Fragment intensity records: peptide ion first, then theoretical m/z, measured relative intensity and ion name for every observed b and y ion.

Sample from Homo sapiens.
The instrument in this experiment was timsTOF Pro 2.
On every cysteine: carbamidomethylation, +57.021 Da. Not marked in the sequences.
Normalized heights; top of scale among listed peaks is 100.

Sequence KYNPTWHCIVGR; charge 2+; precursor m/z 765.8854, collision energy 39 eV
- 292.166 100% "b2"
- 406.208 89% "b3"
- 604.309 73% "b5"
- 604.324 44% "y5"
- 741.382 82% "y6"
- 790.388 67% "b6"
- 927.447 60% "b7"
- 927.462 36% "y7"
- 1125.562 94% "y9"
- 1239.605 25% "y10"
- 1402.668 51% "y11"

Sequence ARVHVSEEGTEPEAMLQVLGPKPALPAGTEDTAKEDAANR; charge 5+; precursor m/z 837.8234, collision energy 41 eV
- 282.174 37% "b5++"
- 325.690 36% "b6++"
- 402.204 31% "y7++"
- 431.236 26% "y4"
- 454.733 39% "b8++"
- 464.273 27% "b4"
- 483.244 40% "b9++"
- 488.246 34% "y9++"
- 533.767 100% "b10++"
- 545.760 34% "y10++"
- 546.263 24% "y5"
- 563.341 46% "b5"
- 598.289 35% "b11++"
- 650.373 21% "b6"
- 660.805 31% "y12++"
- 675.306 32% "y6"
- 711.336 26% "b13++"
- 724.834 32% "y14++"
- 746.855 27% "b14++"
- 773.361 43% "y15++"
- 779.416 30% "b7"
- 803.401 25% "y7"
- 812.375 41% "b15++"
- 908.458 32% "b8"
- 913.948 21% "y18++"
- 965.480 50% "b9"
- 982.481 33% "b18++"
- 1026.521 25% "y20++"
- 1055.032 25% "y21++"
- 1066.528 13% "b10"
- 1067.533 22% "b20++"
- 1090.512 4% "y10"
- 1111.574 13% "y22++"
- 1161.108 28% "y23++"
- 1195.570 11% "b11"
- 1219.555 33% "y11"
- 1225.138 23% "y24++"
- 1281.680 46% "y25++"
- 1320.603 10% "y12"
- 1347.200 23% "y26++"
- 1377.624 4% "y13"
- 1492.703 20% "b14"

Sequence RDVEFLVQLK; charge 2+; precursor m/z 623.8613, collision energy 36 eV
- 260.197 68% "y2"
- 272.135 73% "b2"
- 388.255 20% "y3"
- 487.324 40% "y4"
- 500.246 77% "b4"
- 600.408 49% "y5"
- 647.315 100% "b5"
- 760.399 60% "b6"
- 859.467 50% "b7"
- 975.587 38% "y8"
- 987.526 21% "b8"
- 1100.610 80% "b9"

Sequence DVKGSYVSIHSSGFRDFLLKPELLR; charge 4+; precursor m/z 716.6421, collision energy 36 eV
- 314.195 69% "y5++"
- 343.198 23% "b3"
- 375.195 28% "b7++"
- 378.242 100% "y6++"
- 400.219 35% "b4"
- 401.287 25% "y3"
- 418.711 62% "b8++"
- 487.251 52% "b5"
- 530.330 35% "y4"
- 543.783 30% "b10++"
- 627.382 48% "y5"
- 630.815 43% "b12++"
- 650.314 67% "b6"
- 749.383 50% "b7"
- 755.477 38% "y6"
- 836.415 36% "b8"
- 845.986 68% "y14++"
- 868.561 6% "y7"
- 889.502 57% "y15++"
- 949.499 48% "b9"
- 958.031 55% "y16++"
- 998.500 32% "b18++"
- 1058.089 85% "y18++"
- 1288.679 47% "b23++"

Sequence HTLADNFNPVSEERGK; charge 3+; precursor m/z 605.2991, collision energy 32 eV
- 269.635 74% "b5++"
- 402.714 59% "y7++"
- 423.235 63% "b4"
- 451.241 71% "y8++"
- 457.212 57% "b8++"
- 489.278 52% "y4"
- 508.262 55% "y9++"
- 538.262 52% "b5"
- 618.321 77% "y5"
- 652.305 82% "b6"
- 705.353 95% "y6"
- 731.850 55% "y13++"
- 788.392 100% "y14++"
- 799.373 84% "b7"
- 804.421 48% "y7"
- 838.916 38% "y15++"
- 901.474 43% "y8"
- 913.416 67% "b8"

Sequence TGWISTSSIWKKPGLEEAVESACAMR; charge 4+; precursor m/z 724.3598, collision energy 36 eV
- 306.159 36% "y2"
- 345.156 61% "b3"
- 458.240 33% "b4"
- 462.207 29% "y8++"
- 537.227 28% "y4"
- 562.247 49% "y10++"
- 608.264 37% "y5"
- 683.310 16% "y12++"
- 695.296 100% "y6"
- 733.352 5% "b7"
- 760.348 27% "y14++"
- 824.339 50% "y7"
- 923.407 20% "y8"
- 981.482 29% "y17++"
- 986.512 42% "b18++"
- 994.444 25% "y9"
- 1036.047 36% "b19++"
- 1100.568 26% "b20++"
- 1123.487 26% "y10"
- 1144.084 20% "b21++"
- 1219.096 47% "y22++"
- 1252.530 15% "y11"
- 1519.688 17% "y14"

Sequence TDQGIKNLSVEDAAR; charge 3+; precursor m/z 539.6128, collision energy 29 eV
- 246.156 100% "y2"
- 317.193 36% "y3"
- 345.140 46% "b3"
- 402.162 53% "b4"
- 432.220 52% "y4"
- 435.738 70% "b8++"
- 479.254 44% "b9++"
- 551.796 87% "y10++"
- 561.263 91% "y5"
- 593.309 30% "b11++"
- 636.849 56% "y12++"
- 643.341 30% "b6"
- 660.331 79% "y6"
- 700.878 66% "y13++"
- 747.363 72% "y7"
- 757.384 37% "b7"
- 758.392 44% "y14++"
- 860.447 29% "y8"
- 870.468 19% "b8"
- 957.500 41% "b9"
- 974.490 19% "y9"
- 1056.568 30% "b10"
- 1102.585 56% "y10"

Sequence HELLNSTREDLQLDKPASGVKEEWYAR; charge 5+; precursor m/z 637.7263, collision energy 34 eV
- 267.109 33% "b2"
- 380.193 21% "b3"
- 409.219 38% "y3"
- 491.243 51% "y7++"
- 493.277 26% "b4"
- 595.299 29% "y4"
- 598.289 30% "b10++"
- 607.320 31% "b5"
- 612.804 71% "y10++"
- 648.323 35% "y11++"
- 654.831 35% "b11++"
- 696.849 100% "y12++"
- 718.860 55% "b12++"
- 724.341 19% "y5"
- 760.896 17% "y13++"
- 775.402 46% "b13++"
- 818.410 31% "y14++"
- 832.916 34% "b14++"
- 853.384 3% "y6"
- 896.963 32% "b15++"
- 981.479 37% "y7"
- 1137.569 14% "y9"
- 1195.570 7% "b10"
- 1224.601 14% "y10"
- 1295.638 10% "y11"
- 1392.691 21% "y12"
- 1549.797 15% "b13"

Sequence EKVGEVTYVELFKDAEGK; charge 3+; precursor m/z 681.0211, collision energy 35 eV
- 258.145 33% "b2"
- 357.213 39% "b3"
- 404.214 63% "y4"
- 414.235 39% "b4"
- 454.248 56% "y8++"
- 518.769 43% "y9++"
- 519.241 22% "y5"
- 543.277 31% "b5"
- 568.303 33% "y10++"
- 624.330 29% "b11++"
- 647.336 44% "y6"
- 649.835 100% "y11++"
- 700.359 43% "y12++"
- 743.393 29% "b7"
- 749.893 29% "y13++"
- 794.404 25% "y7"
- 819.425 24% "b14++"
- 842.925 40% "y15++"
- 892.459 56% "y16++"
- 906.457 8% "b8"
- 907.488 33% "y8"
- 919.465 32% "b16++"
- 956.507 29% "y17++"
- 1036.531 22% "y9"
- 1134.568 30% "b10"
- 1135.599 20% "y10"
- 1247.652 23% "b11"
- 1298.663 22% "y11"
- 1399.710 26% "y12"
- 1498.779 17% "y13"

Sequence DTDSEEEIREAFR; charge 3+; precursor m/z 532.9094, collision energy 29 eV
- 217.082 18% "b2"
- 322.187 40% "y2"
- 332.109 53% "b3"
- 393.224 21% "y3"
- 396.230 34% "y6++"
- 419.141 48% "b4"
- 460.751 45% "y7++"
- 522.267 20% "y4"
- 525.272 49% "y8++"
- 548.183 49% "b5"
- 589.794 70% "y9++"
- 633.310 86% "y10++"
- 690.823 100% "y11++"
- 741.347 56% "y12++"
- 791.452 26% "y6"
- 920.495 45% "y7"
- 1275.534 4% "b11"